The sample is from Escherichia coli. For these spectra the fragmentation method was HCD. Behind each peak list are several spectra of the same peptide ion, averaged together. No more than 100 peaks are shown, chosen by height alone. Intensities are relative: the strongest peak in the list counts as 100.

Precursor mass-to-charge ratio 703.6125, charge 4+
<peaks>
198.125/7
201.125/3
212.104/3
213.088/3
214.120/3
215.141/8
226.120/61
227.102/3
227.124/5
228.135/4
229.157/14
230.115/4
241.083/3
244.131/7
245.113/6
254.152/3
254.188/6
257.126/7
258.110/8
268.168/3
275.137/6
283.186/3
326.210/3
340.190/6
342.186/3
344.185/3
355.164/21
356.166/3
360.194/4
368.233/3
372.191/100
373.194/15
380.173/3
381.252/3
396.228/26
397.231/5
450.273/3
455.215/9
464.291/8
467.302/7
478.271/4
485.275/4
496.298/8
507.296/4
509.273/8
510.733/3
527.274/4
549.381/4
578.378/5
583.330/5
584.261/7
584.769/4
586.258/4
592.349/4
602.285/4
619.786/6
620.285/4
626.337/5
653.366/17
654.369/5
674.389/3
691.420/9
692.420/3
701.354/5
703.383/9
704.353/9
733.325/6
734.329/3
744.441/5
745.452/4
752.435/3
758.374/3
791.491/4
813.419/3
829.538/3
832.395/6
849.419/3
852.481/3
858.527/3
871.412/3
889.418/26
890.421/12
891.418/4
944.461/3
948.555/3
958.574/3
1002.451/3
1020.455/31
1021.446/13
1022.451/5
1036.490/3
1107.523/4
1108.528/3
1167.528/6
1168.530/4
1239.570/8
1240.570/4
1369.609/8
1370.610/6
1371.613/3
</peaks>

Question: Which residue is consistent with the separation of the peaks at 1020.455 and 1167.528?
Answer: The residue matching the gap of 147.073 is phenylalanine (F), residue mass 147.068.

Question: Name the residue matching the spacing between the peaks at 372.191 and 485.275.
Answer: The step is 113.084; leucine or isoleucine (L/I) has residue mass 113.084 and matches it.

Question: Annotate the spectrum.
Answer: y_2 = 275.137, y_3 = 372.191, y_4 = 485.275, y_6 = 653.366, y_7 = 752.435, y_9 = 948.555, b_3 = 342.186, b_5 = 586.258, b_6 = 733.325, b_7 = 832.395, b_8 = 889.418, b_9 = 1020.455, b_10 = 1167.528, b_12 = 1369.609, y_2-H2O = 257.126, y_2-NH3 = 258.110, y_3-NH3 = 355.164, b_8-H2O = 871.412, b_9-H2O = 1002.451, int(VPA) = 268.168, int(PLE) = 340.190, int(VPAI) = 381.252, int(PALN) = 396.228, int(PLED) = 455.215, int(PVVPA) = 464.291, int(PAIPQ) = 507.296, int(PALNVP) = 592.349, int(PLEDF) = 602.285, int(PLEDFV) = 701.354, y_3-NH3 isotope = 356.166, y_3 isotope = 373.194, int(PALN) isotope = 397.231, y_6 isotope = 654.369, b_6 isotope = 734.329, b_8 isotope = 890.421, b_8 2nd isotope = 891.418, b_9 isotope = 1021.446, b_9 2nd isotope = 1022.451, b_10 isotope = 1168.530, b_12 isotope = 1370.610, b_12 2nd isotope = 1371.613

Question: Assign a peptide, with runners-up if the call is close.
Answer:
  MPLEDFVGMFAMPALNVPVVPAIPQQ: firm, 99%